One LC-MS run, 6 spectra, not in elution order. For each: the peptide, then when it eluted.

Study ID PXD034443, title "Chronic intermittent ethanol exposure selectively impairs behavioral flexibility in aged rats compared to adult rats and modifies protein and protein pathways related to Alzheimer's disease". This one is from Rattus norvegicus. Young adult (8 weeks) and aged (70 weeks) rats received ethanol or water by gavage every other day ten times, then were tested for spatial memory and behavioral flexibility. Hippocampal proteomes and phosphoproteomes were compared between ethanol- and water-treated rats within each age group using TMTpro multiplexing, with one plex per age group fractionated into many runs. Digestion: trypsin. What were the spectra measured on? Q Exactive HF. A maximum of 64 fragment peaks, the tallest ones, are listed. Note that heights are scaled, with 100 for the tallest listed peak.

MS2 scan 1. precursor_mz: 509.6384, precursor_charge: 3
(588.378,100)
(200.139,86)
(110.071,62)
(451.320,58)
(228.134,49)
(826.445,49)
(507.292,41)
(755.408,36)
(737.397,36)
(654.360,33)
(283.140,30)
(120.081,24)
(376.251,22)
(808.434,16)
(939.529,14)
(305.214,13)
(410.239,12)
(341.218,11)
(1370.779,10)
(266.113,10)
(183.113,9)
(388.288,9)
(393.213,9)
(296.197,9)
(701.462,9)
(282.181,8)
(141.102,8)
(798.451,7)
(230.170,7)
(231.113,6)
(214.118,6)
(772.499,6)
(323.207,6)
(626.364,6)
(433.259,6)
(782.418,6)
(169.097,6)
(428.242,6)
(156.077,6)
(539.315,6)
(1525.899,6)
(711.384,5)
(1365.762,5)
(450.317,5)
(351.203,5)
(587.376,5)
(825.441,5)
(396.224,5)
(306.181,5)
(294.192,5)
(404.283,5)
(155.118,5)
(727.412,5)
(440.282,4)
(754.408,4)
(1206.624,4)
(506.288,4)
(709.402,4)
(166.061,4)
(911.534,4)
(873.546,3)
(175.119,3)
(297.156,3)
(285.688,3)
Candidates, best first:
  [+304.2071]-AMFTAIHK[+304.2071]: 99%
Labelled peaks:
(588.378,100) [y2]
(200.139,86) [?]
(110.071,62) [Imm-H]
(451.320,58) [y1]
(228.134,49) [?]
(826.445,49) [b5]
(507.292,41) [b2]
(755.408,36) [b4]
(737.397,36) [b4-H2O]
(654.360,33) [b3]
(283.140,30) [?]
(120.081,24) [Imm-F]
(376.251,22) [b1]
(808.434,16) [b5-H2O]
(939.529,14) [b6]
(305.214,13) [intact tag]
(410.239,12) [?]
(341.218,11) [?]
(1370.779,10) [?]
(266.113,10) [?]
(183.113,9) [?]
(388.288,9) [?]
(393.213,9) [?]
(296.197,9) [?]
(701.462,9) [y3]
(282.181,8) [?]
(141.102,8) [?]
(798.451,7) [a5]
(230.170,7) [?]
(231.113,6) [?]
(214.118,6) [?]
(772.499,6) [y4]
(323.207,6) [?]
(626.364,6) [a3]
(433.259,6) [?]
(782.418,6) [?]
(169.097,6) [?]
(428.242,6) [?]
(156.077,6) [?]
(539.315,6) [?]
(1525.899,6) [?]
(711.384,5) [?]
(1365.762,5) [?]
(450.317,5) [?]
(351.203,5) [?]
(587.376,5) [?]
(825.441,5) [?]
(396.224,5) [?]
(306.181,5) [?]
(294.192,5) [?]
(404.283,5) [?]
(155.118,5) [?]
(727.412,5) [a4]
(440.282,4) [?]
(754.408,4) [?]
(1206.624,4) [?]
(506.288,4) [?]
(709.402,4) [?]
(166.061,4) [?]
(911.534,4) [a6]
(873.546,3) [y5]
(175.119,3) [?]
(297.156,3) [?]
(285.688,3) [?]
Eluted at 54.2 min

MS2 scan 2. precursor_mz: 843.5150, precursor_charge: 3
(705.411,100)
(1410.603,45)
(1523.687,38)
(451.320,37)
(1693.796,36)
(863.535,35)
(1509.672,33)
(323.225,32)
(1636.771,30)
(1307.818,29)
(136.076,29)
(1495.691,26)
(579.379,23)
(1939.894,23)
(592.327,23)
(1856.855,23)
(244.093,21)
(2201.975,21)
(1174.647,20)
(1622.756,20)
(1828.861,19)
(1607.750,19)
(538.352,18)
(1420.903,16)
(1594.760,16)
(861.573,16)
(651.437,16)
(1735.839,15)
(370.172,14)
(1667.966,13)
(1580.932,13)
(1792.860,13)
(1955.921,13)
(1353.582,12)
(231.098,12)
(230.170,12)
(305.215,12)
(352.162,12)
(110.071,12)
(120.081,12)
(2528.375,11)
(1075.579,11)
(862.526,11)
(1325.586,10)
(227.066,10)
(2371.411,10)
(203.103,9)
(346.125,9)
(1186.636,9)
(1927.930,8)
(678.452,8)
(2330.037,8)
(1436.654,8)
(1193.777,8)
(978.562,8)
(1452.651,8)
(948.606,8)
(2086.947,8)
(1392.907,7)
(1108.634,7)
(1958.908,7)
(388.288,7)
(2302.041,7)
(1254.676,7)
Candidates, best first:
  [+304.2071]-IK[+304.2071]ELTNIC[+57.0215]SPIISK[+304.2071]: 99%
Labelled peaks:
(705.411,100) [?]
(1410.603,45) [?]
(1523.687,38) [?]
(451.320,37) [y1]
(1693.796,36) [?]
(863.535,35) [?]
(1509.672,33) [?]
(323.225,32) [?]
(1636.771,30) [?]
(1307.818,29) [b6]
(136.076,29) [?]
(1495.691,26) [?]
(579.379,23) [?]
(1939.894,23) [?]
(592.327,23) [?]
(1856.855,23) [?]
(244.093,21) [?]
(2201.975,21) [?]
(1174.647,20) [?]
(1622.756,20) [?]
(1828.861,19) [?]
(1607.750,19) [?]
(538.352,18) [y2]
(1420.903,16) [b7]
(1594.760,16) [?]
(861.573,16) [y5]
(651.437,16) [y3]
(1735.839,15) [?]
(370.172,14) [?]
(1667.966,13) [b9]
(1580.932,13) [b8]
(1792.860,13) [?]
(1955.921,13) [?]
(1353.582,12) [?]
(231.098,12) [?]
(230.170,12) [?]
(305.215,12) [intact tag]
(352.162,12) [?]
(110.071,12) [?]
(120.081,12) [?]
(2528.375,11) [?]
(1075.579,11) [?]
(862.526,11) [?]
(1325.586,10) [?]
(227.066,10) [?]
(2371.411,10) [?]
(203.103,9) [?]
(346.125,9) [?]
(1186.636,9) [?]
(1927.930,8) [?]
(678.452,8) [?]
(2330.037,8) [?]
(1436.654,8) [?]
(1193.777,8) [b5]
(978.562,8) [?]
(1452.651,8) [?]
(948.606,8) [y6]
(2086.947,8) [?]
(1392.907,7) [a7]
(1108.634,7) [y7]
(1958.908,7) [?]
(388.288,7) [?]
(2302.041,7) [?]
(1254.676,7) [?]
Eluted at 76.6 min

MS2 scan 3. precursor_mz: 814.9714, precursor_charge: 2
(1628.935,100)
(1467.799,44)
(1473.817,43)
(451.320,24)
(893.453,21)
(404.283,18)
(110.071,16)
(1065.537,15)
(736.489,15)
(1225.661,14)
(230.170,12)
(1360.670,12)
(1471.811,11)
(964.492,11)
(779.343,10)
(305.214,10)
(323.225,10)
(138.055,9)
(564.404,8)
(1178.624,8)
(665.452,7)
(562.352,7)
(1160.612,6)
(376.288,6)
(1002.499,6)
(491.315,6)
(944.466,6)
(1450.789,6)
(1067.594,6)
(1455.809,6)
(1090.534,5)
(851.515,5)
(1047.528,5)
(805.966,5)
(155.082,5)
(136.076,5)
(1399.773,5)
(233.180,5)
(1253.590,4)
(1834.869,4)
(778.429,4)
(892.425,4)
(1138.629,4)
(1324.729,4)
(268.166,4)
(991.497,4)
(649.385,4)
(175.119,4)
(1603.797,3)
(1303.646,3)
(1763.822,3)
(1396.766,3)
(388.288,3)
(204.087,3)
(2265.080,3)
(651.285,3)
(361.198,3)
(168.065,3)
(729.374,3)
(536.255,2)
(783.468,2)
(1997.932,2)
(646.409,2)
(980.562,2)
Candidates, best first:
  [+304.2071]-VSASEDATIK[+304.2071]: 99%
Labelled peaks:
(1628.935,100) [prec]
(1467.799,44) [?]
(1473.817,43) [?]
(451.320,24) [y1]
(893.453,21) [b6]
(404.283,18) [b1]
(110.071,16) [?]
(1065.537,15) [b8]
(736.489,15) [y4]
(1225.661,14) [y9]
(230.170,12) [?]
(1360.670,12) [?]
(1471.811,11) [?]
(964.492,11) [b7]
(779.343,10) [?]
(305.214,10) [intact tag]
(323.225,10) [?]
(138.055,9) [?]
(564.404,8) [y2]
(1178.624,8) [b9]
(665.452,7) [y3]
(562.352,7) [b3]
(1160.612,6) [b9-H2O]
(376.288,6) [a1]
(1002.499,6) [?]
(491.315,6) [b2]
(944.466,6) [?]
(1450.789,6) [?]
(1067.594,6) [y7]
(1455.809,6) [?]
(1090.534,5) [?]
(851.515,5) [y5]
(1047.528,5) [b8-H2O]
(805.966,5) [prec-H2O^2+]
(155.082,5) [?]
(136.076,5) [?]
(1399.773,5) [?]
(233.180,5) [?]
(1253.590,4) [?]
(1834.869,4) [?]
(778.429,4) [b5]
(892.425,4) [?]
(1138.629,4) [y8]
(1324.729,4) [?]
(268.166,4) [?]
(991.497,4) [?]
(649.385,4) [b4]
(175.119,4) [?]
(1603.797,3) [?]
(1303.646,3) [?]
(1763.822,3) [?]
(1396.766,3) [?]
(388.288,3) [?]
(204.087,3) [?]
(2265.080,3) [?]
(651.285,3) [?]
(361.198,3) [?]
(168.065,3) [?]
(729.374,3) [?]
(536.255,2) [?]
(783.468,2) [?]
(1997.932,2) [?]
(646.409,2) [?]
(980.562,2) [y6]
Eluted at 46.6 min

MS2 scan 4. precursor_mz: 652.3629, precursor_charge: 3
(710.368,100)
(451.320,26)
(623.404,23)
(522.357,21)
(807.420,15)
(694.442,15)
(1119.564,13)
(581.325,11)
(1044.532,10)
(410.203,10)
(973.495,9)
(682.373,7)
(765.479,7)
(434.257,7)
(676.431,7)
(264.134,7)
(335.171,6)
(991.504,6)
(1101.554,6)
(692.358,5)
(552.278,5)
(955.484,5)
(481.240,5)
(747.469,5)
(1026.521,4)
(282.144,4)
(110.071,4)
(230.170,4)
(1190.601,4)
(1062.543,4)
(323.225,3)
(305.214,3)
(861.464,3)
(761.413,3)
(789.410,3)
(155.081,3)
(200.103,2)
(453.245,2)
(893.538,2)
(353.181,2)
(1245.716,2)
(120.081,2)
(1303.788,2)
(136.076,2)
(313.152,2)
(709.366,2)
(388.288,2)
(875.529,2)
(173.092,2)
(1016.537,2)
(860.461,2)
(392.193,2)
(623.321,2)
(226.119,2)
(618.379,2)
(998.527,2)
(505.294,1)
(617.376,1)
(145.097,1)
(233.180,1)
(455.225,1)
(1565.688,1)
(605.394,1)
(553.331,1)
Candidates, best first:
  [+304.2071]-EFEPPSAGAAATAK[+304.2071]: 99%
Labelled peaks:
(710.368,100) [b3]
(451.320,26) [y1]
(623.404,23) [y3]
(522.357,21) [y2]
(807.420,15) [b4]
(694.442,15) [y4]
(1119.564,13) [b8]
(581.325,11) [b2]
(1044.532,10) [b7-H2O]
(410.203,10) [internal-PPSAG]
(973.495,9) [b6-H2O]
(682.373,7) [a3]
(765.479,7) [y5]
(434.257,7) [b1]
(676.431,7) [y4-H2O]
(264.134,7) [internal-PPS-H2O]
(335.171,6) [?]
(991.504,6) [b6]
(1101.554,6) [b8-H2O]
(692.358,5) [b3-H2O]
(552.278,5) [?]
(955.484,5) [?]
(481.240,5) [internal-PPSAGA]
(747.469,5) [y5-H2O]
(1026.521,4) [?]
(282.144,4) [internal-PPS]
(110.071,4) [?]
(230.170,4) [?]
(1190.601,4) [b9]
(1062.543,4) [b7]
(323.225,3) [?]
(305.214,3) [intact tag]
(861.464,3) [?]
(761.413,3) [y13^2+]
(789.410,3) [b4-H2O]
(155.081,3) [internal-AT-H2O]
(200.103,2) [internal-AGA]
(453.245,2) [?]
(893.538,2) [y7]
(353.181,2) [internal-PPSA]
(1245.716,2) [y11]
(120.081,2) [Imm-F]
(1303.788,2) [?]
(136.076,2) [?]
(313.152,2) [internal-PSAG]
(709.366,2) [?]
(388.288,2) [?]
(875.529,2) [y7-H2O]
(173.092,2) [internal-AT]
(1016.537,2) [?]
(860.461,2) [?]
(392.193,2) [?]
(623.321,2) [?]
(226.119,2) [?]
(618.379,2) [?]
(998.527,2) [?]
(505.294,1) [?]
(617.376,1) [?]
(145.097,1) [internal-AT-CO]
(233.180,1) [?]
(455.225,1) [internal-PSAGAA]
(1565.688,1) [?]
(605.394,1) [y3-H2O]
(553.331,1) [a2]
Eluted at 54.9 min

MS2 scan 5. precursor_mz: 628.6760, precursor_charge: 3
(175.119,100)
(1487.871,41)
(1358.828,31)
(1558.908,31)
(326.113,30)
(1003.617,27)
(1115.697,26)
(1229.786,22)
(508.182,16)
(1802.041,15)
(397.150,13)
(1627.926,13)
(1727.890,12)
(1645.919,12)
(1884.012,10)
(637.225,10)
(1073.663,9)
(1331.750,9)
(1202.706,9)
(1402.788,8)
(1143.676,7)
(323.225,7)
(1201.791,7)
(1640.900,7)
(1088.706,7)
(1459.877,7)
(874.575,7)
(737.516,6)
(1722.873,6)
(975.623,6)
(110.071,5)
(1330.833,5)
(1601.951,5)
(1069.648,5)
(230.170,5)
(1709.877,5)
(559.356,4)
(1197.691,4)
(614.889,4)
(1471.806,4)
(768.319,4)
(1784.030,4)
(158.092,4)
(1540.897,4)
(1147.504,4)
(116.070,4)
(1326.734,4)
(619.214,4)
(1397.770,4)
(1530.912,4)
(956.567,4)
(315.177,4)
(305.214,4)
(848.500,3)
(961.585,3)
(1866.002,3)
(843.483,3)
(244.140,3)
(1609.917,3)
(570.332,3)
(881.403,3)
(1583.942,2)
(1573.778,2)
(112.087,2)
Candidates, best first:
  [+304.2071]-K[+304.2071]HELLEEAC[+47.9847]R: 90%
Labelled peaks:
(175.119,100) [y1]
(1487.871,41) [b7]
(1358.828,31) [b6]
(1558.908,31) [b8]
(326.113,30) [y2]
(1003.617,27) [b3]
(1115.697,26) [?]
(1229.786,22) [b5]
(508.182,16) [y4-H2O]
(1802.041,15) [?]
(397.150,13) [y3]
(1627.926,13) [?]
(1727.890,12) [?]
(1645.919,12) [?]
(1884.012,10) [prec]
(637.225,10) [y5-H2O]
(1073.663,9) [?]
(1331.750,9) [?]
(1202.706,9) [?]
(1402.788,8) [?]
(1143.676,7) [?]
(323.225,7) [?]
(1201.791,7) [a5]
(1640.900,7) [?]
(1088.706,7) [?]
(1459.877,7) [a7]
(874.575,7) [b2]
(737.516,6) [b1]
(1722.873,6) [?]
(975.623,6) [a3]
(110.071,5) [Imm-H]
(1330.833,5) [a6]
(1601.951,5) [?]
(1069.648,5) [?]
(230.170,5) [?]
(1709.877,5) [?]
(559.356,4) [?]
(1197.691,4) [?]
(614.889,4) [?]
(1471.806,4) [?]
(768.319,4) [y6]
(1784.030,4) [?]
(158.092,4) [y1-NH3]
(1540.897,4) [b8-H2O]
(1147.504,4) [y9]
(116.070,4) [?]
(1326.734,4) [?]
(619.214,4) [?]
(1397.770,4) [?]
(1530.912,4) [a8]
(956.567,4) [?]
(315.177,4) [?]
(305.214,4) [intact tag]
(848.500,3) [?]
(961.585,3) [?]
(1866.002,3) [?]
(843.483,3) [?]
(244.140,3) [?]
(1609.917,3) [?]
(570.332,3) [?]
(881.403,3) [y7]
(1583.942,2) [?]
(1573.778,2) [?]
(112.087,2) [Imm-R-NH3]
Eluted at 37.2 min

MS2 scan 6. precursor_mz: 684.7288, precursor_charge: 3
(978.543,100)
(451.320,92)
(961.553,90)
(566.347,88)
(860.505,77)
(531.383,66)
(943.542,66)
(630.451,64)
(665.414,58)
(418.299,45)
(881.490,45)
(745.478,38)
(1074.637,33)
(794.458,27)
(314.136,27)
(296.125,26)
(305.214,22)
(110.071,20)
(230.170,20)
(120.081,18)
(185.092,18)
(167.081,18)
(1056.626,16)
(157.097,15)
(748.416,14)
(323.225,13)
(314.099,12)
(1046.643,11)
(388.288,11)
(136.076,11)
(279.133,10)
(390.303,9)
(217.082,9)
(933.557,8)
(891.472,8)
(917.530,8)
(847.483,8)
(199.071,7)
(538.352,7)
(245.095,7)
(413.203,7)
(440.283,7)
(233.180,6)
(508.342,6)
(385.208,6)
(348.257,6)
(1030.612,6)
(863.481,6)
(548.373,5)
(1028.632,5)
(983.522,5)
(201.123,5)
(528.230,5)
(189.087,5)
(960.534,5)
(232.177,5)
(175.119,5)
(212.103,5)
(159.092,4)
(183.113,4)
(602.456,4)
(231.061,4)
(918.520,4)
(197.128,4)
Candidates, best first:
  [+304.2071]-ILVDDTLPSEVDK[+304.2071]: 99%
Labelled peaks:
(978.543,100) [y6]
(451.320,92) [y1]
(961.553,90) [b6]
(566.347,88) [y2]
(860.505,77) [b5]
(531.383,66) [b2]
(943.542,66) [b6-H2O]
(630.451,64) [b3]
(665.414,58) [y3]
(418.299,45) [b1]
(881.490,45) [y5]
(745.478,38) [b4]
(1074.637,33) [b7]
(794.458,27) [y4]
(314.136,27) [internal-PSE]
(296.125,26) [internal-PSE-H2O]
(305.214,22) [intact tag]
(110.071,20) [?]
(230.170,20) [?]
(120.081,18) [?]
(185.092,18) [internal-PS]
(167.081,18) [internal-PS-H2O]
(1056.626,16) [b7-H2O]
(157.097,15) [internal-PS-CO]
(748.416,14) [?]
(323.225,13) [?]
(314.099,12) [?]
(1046.643,11) [a7]
(388.288,11) [?]
(136.076,11) [?]
(279.133,10) [?]
(390.303,9) [a1]
(217.082,9) [internal-DT]
(933.557,8) [a6]
(891.472,8) [?]
(917.530,8) [?]
(847.483,8) [?]
(199.071,7) [internal-DT-H2O]
(538.352,7) [?]
(245.095,7) [?]
(413.203,7) [internal-PSEV]
(440.283,7) [?]
(233.180,6) [?]
(508.342,6) [?]
(385.208,6) [?]
(348.257,6) [?]
(1030.612,6) [?]
(863.481,6) [y5-H2O]
(548.373,5) [?]
(1028.632,5) [?]
(983.522,5) [?]
(201.123,5) [?]
(528.230,5) [internal-PSEVD]
(189.087,5) [internal-DT-CO]
(960.534,5) [y6-H2O]
(232.177,5) [?]
(175.119,5) [?]
(212.103,5) [?]
(159.092,4) [?]
(183.113,4) [?]
(602.456,4) [a3]
(231.061,4) [internal-DD]
(918.520,4) [?]
(197.128,4) [?]
Eluted at 80.7 min